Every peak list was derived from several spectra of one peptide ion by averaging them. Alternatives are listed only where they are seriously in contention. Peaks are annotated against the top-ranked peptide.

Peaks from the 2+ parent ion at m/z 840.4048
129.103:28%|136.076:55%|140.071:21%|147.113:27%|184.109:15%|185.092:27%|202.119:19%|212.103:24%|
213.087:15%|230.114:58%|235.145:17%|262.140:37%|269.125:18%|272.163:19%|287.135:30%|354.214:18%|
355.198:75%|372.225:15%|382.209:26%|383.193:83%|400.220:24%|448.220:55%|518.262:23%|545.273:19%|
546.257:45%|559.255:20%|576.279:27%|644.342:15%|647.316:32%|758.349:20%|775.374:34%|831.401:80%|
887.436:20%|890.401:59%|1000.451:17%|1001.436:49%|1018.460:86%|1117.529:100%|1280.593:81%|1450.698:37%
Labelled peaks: y1+ +K (147.11) | y2+ +D (262.14) | y3+ +W (448.22) | y4+ +Q (576.28) | y5+ +A (647.32) | y6+ +Q (775.37) | y7+ +D (890.40) | y8+ +Q (1018.46) | y9+ +V (1117.53) | y10+ +Y (1280.59) | y12+ +GL (1450.70) | b2+ +QT (230.11) | b3+ +G (287.14) | b4+ +L (400.22) | y1-H2O+ (129.10) | y6-NH3+ (758.35) | y8-H2O+ (1000.45) | y8-NH3+ (1001.44) | b2-H2O+ (212.10) | b2-NH3+ (213.09) | b3-H2O+ (269.13) | b4-H2O+ (382.21) | b4-NH3+ (383.19) | b5-H2O+ (545.27) | b5-NH3+ (546.26) | b6-H2O+ (644.34) | a2+ (202.12) | a4+ (372.23) | precursor-H2O++ (831.40) | TGL internal (272.16) | immonium Y (136.08)
Peptide call: QTGLYVQDQAQWDK, near certain, 99%
PTMs: none; Molecular formula: C74H110N20O25; Calculated mass: 1678.7951 Da; Order not fixed by the main ion series: Q1-T2

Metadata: Derived from Escherichia coli. Fragmented using HCD.